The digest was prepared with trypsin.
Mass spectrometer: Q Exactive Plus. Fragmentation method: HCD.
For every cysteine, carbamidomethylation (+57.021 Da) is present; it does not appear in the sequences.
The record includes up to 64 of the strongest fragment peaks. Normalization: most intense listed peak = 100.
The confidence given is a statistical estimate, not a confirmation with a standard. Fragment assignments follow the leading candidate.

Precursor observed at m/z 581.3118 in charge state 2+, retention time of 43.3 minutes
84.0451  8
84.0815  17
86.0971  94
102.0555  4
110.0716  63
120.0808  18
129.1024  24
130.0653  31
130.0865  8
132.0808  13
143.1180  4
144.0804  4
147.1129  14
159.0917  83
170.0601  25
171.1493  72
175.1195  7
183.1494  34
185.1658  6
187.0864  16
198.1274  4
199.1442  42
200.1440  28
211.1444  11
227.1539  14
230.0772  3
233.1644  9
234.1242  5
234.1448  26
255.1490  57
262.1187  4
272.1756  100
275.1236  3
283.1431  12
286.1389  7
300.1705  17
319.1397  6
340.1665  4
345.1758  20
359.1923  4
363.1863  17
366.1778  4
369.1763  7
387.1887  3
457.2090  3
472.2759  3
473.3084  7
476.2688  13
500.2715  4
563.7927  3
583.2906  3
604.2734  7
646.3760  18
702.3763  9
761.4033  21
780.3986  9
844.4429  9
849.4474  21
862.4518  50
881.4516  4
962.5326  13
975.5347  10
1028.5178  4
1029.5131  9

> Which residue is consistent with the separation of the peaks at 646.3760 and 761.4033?
A gap of 115.0273 fits asparagine (N) with deamidation, residue mass 115.0269.

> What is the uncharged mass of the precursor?
Using (m/z − 1.00728) × 2, the mass is 1160.609 Da.

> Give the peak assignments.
[(147.1129, "y1+"), (234.1448, "y2+"), (363.1863, "y3+"), (476.2688, "y4+"), (646.3760, "y6+"), (761.4033, "y7+"), (862.4518, "y8+"), (975.5347, "y9+"), (300.1705, "b2+"), (129.1024, "y1-H2O+"), (130.0865, "y1-NH3+"), (345.1758, "y3-H2O+"), (844.4429, "y8-H2O+"), (272.1756, "a2+"), (286.1389, "internal-N(deam)GL"), (387.1887, "internal-LTN(deam)G"), (84.0451, "E-H2O immonium"), (84.0815, "K-NH3 immonium"), (86.0971, "L/I immonium"), (102.0555, "E immonium"), (159.0917, "W immonium")]

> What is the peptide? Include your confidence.
#1 WLTN(deam)GLIESK: near certain, 99%